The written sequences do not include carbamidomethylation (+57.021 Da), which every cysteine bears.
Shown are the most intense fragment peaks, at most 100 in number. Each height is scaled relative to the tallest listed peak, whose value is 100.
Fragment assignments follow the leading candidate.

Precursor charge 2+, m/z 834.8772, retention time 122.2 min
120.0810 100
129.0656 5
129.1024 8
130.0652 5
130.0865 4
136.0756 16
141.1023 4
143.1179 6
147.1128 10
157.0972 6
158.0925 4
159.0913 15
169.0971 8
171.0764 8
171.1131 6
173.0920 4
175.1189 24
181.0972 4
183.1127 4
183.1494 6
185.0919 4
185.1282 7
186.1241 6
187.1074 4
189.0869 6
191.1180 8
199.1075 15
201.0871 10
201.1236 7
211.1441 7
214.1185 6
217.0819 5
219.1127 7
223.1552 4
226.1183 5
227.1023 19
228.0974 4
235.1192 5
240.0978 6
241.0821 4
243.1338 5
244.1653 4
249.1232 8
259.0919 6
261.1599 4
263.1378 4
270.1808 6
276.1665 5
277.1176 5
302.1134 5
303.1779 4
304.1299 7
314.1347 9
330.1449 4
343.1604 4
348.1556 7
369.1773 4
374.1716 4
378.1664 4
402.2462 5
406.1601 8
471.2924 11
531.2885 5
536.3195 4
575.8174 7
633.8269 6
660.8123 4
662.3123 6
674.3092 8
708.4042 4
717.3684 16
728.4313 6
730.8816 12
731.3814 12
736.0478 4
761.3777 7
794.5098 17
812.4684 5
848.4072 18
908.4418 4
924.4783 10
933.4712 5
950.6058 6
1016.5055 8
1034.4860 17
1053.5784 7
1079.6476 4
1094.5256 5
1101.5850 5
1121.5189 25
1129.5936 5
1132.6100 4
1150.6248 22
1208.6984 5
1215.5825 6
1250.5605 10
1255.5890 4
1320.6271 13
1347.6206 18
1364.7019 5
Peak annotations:
120.0810 → imm(F)
158.0925 → y1-NH3
159.0913 → imm(W)
175.1189 → y1
303.1779 → y2
304.1299 → b3-H2O
314.1347 → internal-PES
374.1716 → internal-FPE
402.2462 → y3
531.2885 → y4
674.3092 → y10 2+
717.3684 → y5
848.4072 → y6
1034.4860 → y7
1121.5189 → y8
1250.5605 → y9
1347.6206 → y10
Rank 1: SSFPESWMWEVQR
Certainty: almost certain
Other candidates: none close
Modified residues: none; Molecular formula: C76H105N19O22S; Theoretical neutral mass: 1667.7402 Da; Bond coverage: 10 of 12; Neutral mass: 1667.740 Da; Stretches of unproven order: S1-F3

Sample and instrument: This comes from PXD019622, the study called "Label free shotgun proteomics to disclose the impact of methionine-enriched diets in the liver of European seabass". Species sampled: Dicentrarchus labrax. Conditions of this sample: material: liver; time: 85 days of feeding. Proteins were digested with trypsin. Recorded on Q Exactive.